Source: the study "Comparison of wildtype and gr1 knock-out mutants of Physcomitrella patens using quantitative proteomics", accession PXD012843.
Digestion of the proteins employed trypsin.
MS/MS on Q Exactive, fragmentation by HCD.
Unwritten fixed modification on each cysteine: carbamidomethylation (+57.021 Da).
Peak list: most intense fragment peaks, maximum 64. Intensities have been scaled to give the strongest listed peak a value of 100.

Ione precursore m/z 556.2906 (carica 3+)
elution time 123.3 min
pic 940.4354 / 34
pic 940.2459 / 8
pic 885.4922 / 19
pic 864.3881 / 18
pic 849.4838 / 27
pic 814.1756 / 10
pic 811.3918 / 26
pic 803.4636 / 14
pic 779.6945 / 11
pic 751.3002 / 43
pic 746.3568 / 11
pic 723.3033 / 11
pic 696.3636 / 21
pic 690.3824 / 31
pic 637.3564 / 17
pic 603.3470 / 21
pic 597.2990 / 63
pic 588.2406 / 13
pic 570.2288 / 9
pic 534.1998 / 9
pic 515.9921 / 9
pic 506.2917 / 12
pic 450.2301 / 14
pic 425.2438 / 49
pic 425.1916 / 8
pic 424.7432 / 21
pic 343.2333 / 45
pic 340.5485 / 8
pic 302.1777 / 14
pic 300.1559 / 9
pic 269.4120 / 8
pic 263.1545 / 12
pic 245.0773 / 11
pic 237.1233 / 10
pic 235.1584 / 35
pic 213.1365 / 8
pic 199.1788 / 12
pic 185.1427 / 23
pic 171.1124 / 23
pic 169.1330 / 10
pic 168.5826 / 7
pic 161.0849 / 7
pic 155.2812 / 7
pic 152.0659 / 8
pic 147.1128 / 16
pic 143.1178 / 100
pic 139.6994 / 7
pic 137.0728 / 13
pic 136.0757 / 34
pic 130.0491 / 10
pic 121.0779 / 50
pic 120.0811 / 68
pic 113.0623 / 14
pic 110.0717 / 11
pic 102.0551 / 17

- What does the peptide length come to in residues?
  14 residues.

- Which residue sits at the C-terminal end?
  Lysine (K).

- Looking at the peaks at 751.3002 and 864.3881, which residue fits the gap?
  Difference 113.0879, in line with leucine or isoleucine (L/I) (residue mass 113.0841).

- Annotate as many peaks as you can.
  110.0717 imm(H) | 136.0757 imm(Y) | 147.1128 y1+ | 302.1777 y5++ | 343.2333 y3+ | 506.2917 y4+ | 570.2288 b5-H2O+ | 588.2406 b5+ | 603.3470 y5+ | 690.3824 y6+ | 723.3033 a6+ | 751.3002 b6+ | 803.4636 y7+ | 864.3881 b7+

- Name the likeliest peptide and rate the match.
  YHDTAYILSPYPVK [almost certain, 99%]

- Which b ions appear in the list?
  b5, b6 and b7.